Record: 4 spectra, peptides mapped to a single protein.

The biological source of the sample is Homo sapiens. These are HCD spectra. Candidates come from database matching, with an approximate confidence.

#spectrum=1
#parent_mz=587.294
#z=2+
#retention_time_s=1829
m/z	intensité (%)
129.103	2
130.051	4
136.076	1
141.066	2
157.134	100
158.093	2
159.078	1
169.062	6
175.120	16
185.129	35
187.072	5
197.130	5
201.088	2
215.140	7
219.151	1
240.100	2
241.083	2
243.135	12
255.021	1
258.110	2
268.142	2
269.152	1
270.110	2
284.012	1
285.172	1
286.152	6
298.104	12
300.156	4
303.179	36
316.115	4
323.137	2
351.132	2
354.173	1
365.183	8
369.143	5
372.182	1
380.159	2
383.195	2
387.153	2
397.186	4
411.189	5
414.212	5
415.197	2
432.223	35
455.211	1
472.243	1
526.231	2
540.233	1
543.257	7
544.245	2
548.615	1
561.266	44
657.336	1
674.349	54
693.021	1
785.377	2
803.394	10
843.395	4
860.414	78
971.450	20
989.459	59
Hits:
  ALEGELEEQR	secure, 99%
Ions assigned:
157.134: a2
158.093: y1-NH3
159.078: int(EG-CO)
169.062: int(EG-H2O)
175.120: y1
185.129: b2
187.072: int(EG)
215.140: int(LE-CO)
240.100: int(EQ-H2O)
243.135: int(LE)
258.110: int(EQ)
286.152: y2-NH3
298.104: int(EGE-H2O)
300.156: int(LEG)
303.179: y2
316.115: int(EGE)
369.143: int(EEQ-H2O)
372.182: int(ELE)
387.153: int(EEQ)
414.212: y3-H2O
415.197: y3-NH3
432.223: y3
543.257: y4-H2O
561.266: y4
674.349: y5
785.377: y6-H2O
803.394: y6
843.395: y7-NH3
860.414: y7
971.450: y8-H2O
989.459: y8

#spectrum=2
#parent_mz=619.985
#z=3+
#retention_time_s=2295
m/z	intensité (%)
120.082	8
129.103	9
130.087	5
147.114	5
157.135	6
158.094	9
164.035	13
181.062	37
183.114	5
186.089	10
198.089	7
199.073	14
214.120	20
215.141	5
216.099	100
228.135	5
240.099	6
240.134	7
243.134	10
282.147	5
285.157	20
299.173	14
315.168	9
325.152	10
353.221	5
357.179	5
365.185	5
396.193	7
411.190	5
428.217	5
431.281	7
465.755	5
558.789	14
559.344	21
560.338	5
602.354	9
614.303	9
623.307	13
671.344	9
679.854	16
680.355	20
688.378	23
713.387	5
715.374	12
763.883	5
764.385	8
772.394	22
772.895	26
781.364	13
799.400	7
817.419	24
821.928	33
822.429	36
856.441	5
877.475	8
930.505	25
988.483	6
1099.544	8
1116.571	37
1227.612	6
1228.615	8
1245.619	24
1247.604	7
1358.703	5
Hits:
  SQVNALEGELEEQRKQ	secure, 99%
Ions assigned:
158.094: int(NA-CO)
186.089: int(NA)
198.089: b2-H2O
199.073: b2-NH3
214.120: int(VN)
215.141: int(LE-CO)
216.099: b2
228.135: int(QV)
243.134: int(LE)
285.157: int(VNA)
299.173: int(NAL)
315.168: b3
428.217: int(NALE)
465.755: y7(2+)
558.789: y9(2+)
623.307: y10(2+)
679.854: y11(2+)
680.355: y11(2+) iso1
688.378: y5
715.374: y12(2+)
763.883: y13-NH3(2+)
764.385: y13-NH3(2+) iso1
772.394: y13(2+)
772.895: y13(2+) iso1
799.400: b8
817.419: y6
821.928: y14(2+)
822.429: y14(2+) iso1
856.441: b15(2+)
930.505: y7
1099.544: y9-NH3
1116.571: y9
1227.612: y10-H2O
1228.615: y10-H2O iso1
1245.619: y10
1358.703: y11

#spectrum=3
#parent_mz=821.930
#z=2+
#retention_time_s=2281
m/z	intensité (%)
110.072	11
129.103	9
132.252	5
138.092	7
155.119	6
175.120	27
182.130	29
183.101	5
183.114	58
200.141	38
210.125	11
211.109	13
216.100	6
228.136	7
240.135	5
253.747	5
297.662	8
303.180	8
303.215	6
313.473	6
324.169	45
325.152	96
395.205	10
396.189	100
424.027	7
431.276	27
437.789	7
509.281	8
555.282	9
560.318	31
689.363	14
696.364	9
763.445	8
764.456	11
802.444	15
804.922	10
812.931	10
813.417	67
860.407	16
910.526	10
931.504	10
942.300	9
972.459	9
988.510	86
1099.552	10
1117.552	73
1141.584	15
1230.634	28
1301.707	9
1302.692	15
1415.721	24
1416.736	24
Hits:
  QVNALEGELEEQRK	secure, 99%
Ions assigned:
129.103: y1-H2O
200.141: a2
210.125: b2-H2O
211.109: b2-NH3
228.136: b2
303.215: y2
324.169: b3-H2O
325.152: b3-NH3
395.205: b4-H2O
396.189: b4-NH3
431.276: y3
509.281: b5-NH3
560.318: y4
689.363: y5
802.444: y6
812.931: precursor-H2O(2+)
813.417: precursor-NH3(2+)
988.510: y8
1099.552: y9-H2O
1117.552: y9
1230.634: y10
1415.721: y12
1416.736: y12 iso1

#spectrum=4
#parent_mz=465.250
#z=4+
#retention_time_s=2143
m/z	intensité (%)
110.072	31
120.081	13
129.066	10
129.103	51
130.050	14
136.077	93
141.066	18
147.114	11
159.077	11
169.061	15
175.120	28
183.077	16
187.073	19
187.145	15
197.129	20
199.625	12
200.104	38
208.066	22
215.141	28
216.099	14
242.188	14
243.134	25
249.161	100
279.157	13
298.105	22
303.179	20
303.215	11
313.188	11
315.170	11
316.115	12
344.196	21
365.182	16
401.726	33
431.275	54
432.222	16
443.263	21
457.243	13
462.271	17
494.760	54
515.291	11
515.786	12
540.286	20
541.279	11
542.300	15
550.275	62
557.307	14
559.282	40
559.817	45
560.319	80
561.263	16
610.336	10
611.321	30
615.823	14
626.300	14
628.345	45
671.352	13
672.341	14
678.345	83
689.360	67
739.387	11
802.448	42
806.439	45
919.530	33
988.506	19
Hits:
  KSQVNALEGELEEQRK	secure, 99%
Ions assigned:
129.103: y1-H2O
147.114: y1
159.077: int(EG-CO)
169.061: int(EG-H2O)
187.073: int(EG)
215.141: int(LE-CO)
216.099: int(SQ)
243.134: int(LE)
279.157: b5(2+)
298.105: int(EGE-H2O)
303.215: y2
315.170: int(SQV)
316.115: int(EGE)
344.196: b3
401.726: y6(2+)
431.275: y3
443.263: b4
457.243: y7-H2O(2+)
494.760: y8(2+)
540.286: b5-NH3
550.275: y9-H2O(2+)
557.307: b5
559.282: y9(2+)
560.319: y4
610.336: b6-H2O
611.321: b6-NH3
615.823: y10(2+)
628.345: b6
671.352: y5-H2O
672.341: y5-NH3
689.360: y5
802.448: y6
988.506: y8

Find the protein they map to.
Huntingtin-interacting protein 1-related protein (HIP1R, O75146).

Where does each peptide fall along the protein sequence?
KSQVNALEGELEEQRK (385-400), SQVNALEGELEEQRKQ (386-401), QVNALEGELEEQRK (387-400), ALEGELEEQR (390-399).

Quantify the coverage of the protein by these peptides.
Sequence coverage: 17/1068 residues, 2%.